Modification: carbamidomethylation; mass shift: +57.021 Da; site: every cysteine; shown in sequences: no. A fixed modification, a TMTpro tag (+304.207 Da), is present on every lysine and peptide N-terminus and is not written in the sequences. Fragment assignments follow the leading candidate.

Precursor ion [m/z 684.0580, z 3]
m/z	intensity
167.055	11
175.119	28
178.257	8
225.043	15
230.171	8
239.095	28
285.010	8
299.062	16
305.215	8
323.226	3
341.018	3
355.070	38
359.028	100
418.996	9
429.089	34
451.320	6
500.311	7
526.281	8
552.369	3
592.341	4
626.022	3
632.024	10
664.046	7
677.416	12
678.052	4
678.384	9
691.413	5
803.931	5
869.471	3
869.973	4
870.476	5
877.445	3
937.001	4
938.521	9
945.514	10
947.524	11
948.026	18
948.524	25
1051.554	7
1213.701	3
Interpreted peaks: y1 175.119 | y8 1051.554 | y8²⁺ 526.281 | b3²⁺ 500.311 | b8²⁺ 803.931 | b10²⁺ 938.521 | prec-H2O³⁺ 678.052 | prec-NH3³⁺ 678.384 | intact tag 305.215
Peptide: FKDTFTEELRR (confidence 90%)
Chemical formula: C80[13C]14H150N20[15N]4O26; Intensity explained: 17%; Cleavages seen: 3 of 10; Taxon: Mus musculus; Observed mass: 2049.152 Da; Stretches of unproven order: F1-D3, T4-E8, L9-R10

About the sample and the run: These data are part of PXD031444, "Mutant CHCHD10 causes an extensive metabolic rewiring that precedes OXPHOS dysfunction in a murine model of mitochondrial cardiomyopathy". Material from Mus musculus was analysed. Sample conditions: material: heart. The proteins underwent trypsin digestion. Tandem mass spectra were obtained on Orbitrap Fusion Lumos by means of HCD fragmentation.